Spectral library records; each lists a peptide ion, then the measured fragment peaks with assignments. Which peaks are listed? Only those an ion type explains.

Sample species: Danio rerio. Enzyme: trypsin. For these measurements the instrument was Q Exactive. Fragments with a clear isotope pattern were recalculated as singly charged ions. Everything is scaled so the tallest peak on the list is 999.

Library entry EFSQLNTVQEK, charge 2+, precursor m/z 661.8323
101.071 [208] [Q immonium]; 102.055 [57] [a1]; 120.081 [402] [F immonium]; 129.102 [195] [y1-H2O]
130.086 [85] [y1-NH3]; 147.113 [245] [y1]; 198.087 [175] [int(SQ-H2O)]; 201.124 [46] [int(TV)]
207.113 [43] [int(FS-CO)]; 216.098 [579] [int(SQ)]; 228.133 [50] [int(LN)]; 235.107 [37] [int(FS)]
249.123 [999] [a2]; 258.108 [73] [int(QE)]; 258.144 [171] [y2-H2O]; 259.107 [259] [b2-H2O]
276.155 [135] [y2]; 277.118 [215] [b2]; 311.170 [67] [int(SQL-H2O)]; 315.163 [44] [int(NTV)]
329.181 [129] [int(SQL)]; 345.155 [199] [int(FSQ-H2O)]; 346.138 [144] [b3-H2O]; 363.165 [153] [int(FSQ)]
386.204 [236] [y3-H2O]; 387.187 [346] [y3-NH3]; 404.214 [337] [y3]; 474.198 [202] [b4-H2O]
492.211 [47] [b4]; 503.282 [241] [y4]; 604.330 [284] [y5]; 700.366 [46] [y6-H2O]
701.345 [116] [y6-NH3]; 718.372 [804] [y6]; 814.428 [51] [y7-NH3]; 831.455 [712] [y7]
941.500 [105] [y8-H2O]; 1029.525 [37] [y9-NH3]; 1046.546 [482] [y9]
Confidence: 99%

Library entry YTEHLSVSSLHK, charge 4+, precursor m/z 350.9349
110.072 [421] [H immonium]; 129.102 [156] [y1-H2O]; 130.086 [125] [y1-NH3]; 136.076 [999] [Y immonium]
147.113 [199] [y1]; 237.123 [52] [a2]; 266.161 [96] [y2-H2O]; 284.171 [151] [y2]
320.173 [42] [int(HLS-H2O)]; 338.181 [73] [int(HLS)]; 368.157 [90] [int(TEH)]; 425.213 [52] [int(SSLH)]
481.241 [36] [int(TEHL)]; 484.288 [86] [y4]; 571.319 [253] [y5]; 670.392 [30] [y6]
757.417 [41] [y7]; 1007.564 [33] [y9]
Confidence: 99%

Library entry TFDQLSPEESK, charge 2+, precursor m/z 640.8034
101.071 [145] [Q immonium]; 102.055 [101] [E immonium]; 120.081 [164] [F immonium]; 129.102 [357] [y1-H2O]
130.087 [98] [y1-NH3]; 147.113 [177] [y1]; 157.097 [61] [int(SP-CO)]; 185.092 [70] [int(SP)]
199.108 [66] [int(PE-CO)]; 214.154 [72] [int(QL-CO)]; 216.134 [68] [y2-H2O]; 221.128 [999] [a2]
227.102 [39] [int(PE)]; 234.145 [133] [y2]; 242.150 [28] [int(QL)]; 244.093 [138] [int(DQ)]
249.123 [201] [b2]; 263.103 [40] [int(FD)]; 345.176 [53] [y3-H2O]; 356.145 [84] [int(PEE)]
363.187 [41] [y3]; 364.150 [97] [b3]; 443.176 [67] [int(SPEE)]; 589.283 [463] [y5]
658.301 [45] [y6-H2O]; 676.314 [391] [y6]; 789.396 [222] [y7]; 917.451 [43] [y8]
1032.481 [362] [y9]
Confidence: 99%

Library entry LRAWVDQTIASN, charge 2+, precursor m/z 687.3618
101.071 [162] [Q immonium]; 133.061 [999] [y1]; 159.077 [161] [int(AS)]; 159.092 [323] [W immonium]
187.144 [210] [int(TI-CO)]; 202.082 [122] [y2-H2O]; 203.066 [352] [y2-NH3]; 215.139 [144] [int(TI)]
220.093 [703] [y2]; 244.094 [62] [int(DQ)]; 253.165 [54] [b2-NH3]; 270.192 [63] [b2]
273.116 [43] [y3-H2O]; 291.130 [230] [y3]; 527.307 [137] [b4]; 598.381 [64] [a5]
626.379 [171] [b5]; 741.405 [491] [b6]; 869.463 [248] [b7]; 942.509 [162] [a8]
952.499 [796] [b8-H2O]; 970.510 [836] [b8]; 1055.602 [401] [a9]; 1083.596 [470] [b9]
1126.635 [260] [a10]; 1154.630 [503] [b10]
Confidence: 99%